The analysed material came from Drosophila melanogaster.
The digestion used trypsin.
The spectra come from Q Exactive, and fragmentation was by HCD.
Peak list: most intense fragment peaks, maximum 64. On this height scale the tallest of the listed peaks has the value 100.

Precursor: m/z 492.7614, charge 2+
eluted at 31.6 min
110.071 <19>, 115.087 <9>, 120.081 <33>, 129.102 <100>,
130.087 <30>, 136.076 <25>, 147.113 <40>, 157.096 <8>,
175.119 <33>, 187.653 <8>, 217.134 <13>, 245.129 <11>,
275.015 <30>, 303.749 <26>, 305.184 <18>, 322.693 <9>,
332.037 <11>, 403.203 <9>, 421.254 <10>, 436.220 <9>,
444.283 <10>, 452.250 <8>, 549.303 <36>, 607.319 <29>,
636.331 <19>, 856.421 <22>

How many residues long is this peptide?
Residue count: 9.

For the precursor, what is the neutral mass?
983.508 Da [(m/z − 1.00728) × 2].

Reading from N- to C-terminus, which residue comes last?
Residue: lysine (K).

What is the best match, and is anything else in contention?
KGYSPFGTK, very high

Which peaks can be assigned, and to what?
mz,ion
120.08,immonium F
129.10,y(1)-18
130.09,y(1)-17
136.08,immonium Y
147.11,y(1)
217.13,PF-28 internal
245.13,PF internal
305.18,y(3)
436.22,b(4)
452.25,y(4)
549.30,y(5)
636.33,y(6)
856.42,y(8)

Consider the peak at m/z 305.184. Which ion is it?
Peak at m/z 305.184, assigned y(3): the last 3 residues (GTK), charge 1+.

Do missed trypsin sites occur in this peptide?
1 left uncut: after K1.

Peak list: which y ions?
y1, y3, y4, y5, y6 and y8.

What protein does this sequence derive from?
Probable NADH dehydrogenase [ubiquinone] iron-sulfur protein 7, mitochondrial (ND-20, Q9VXK7), residues 55 to 63.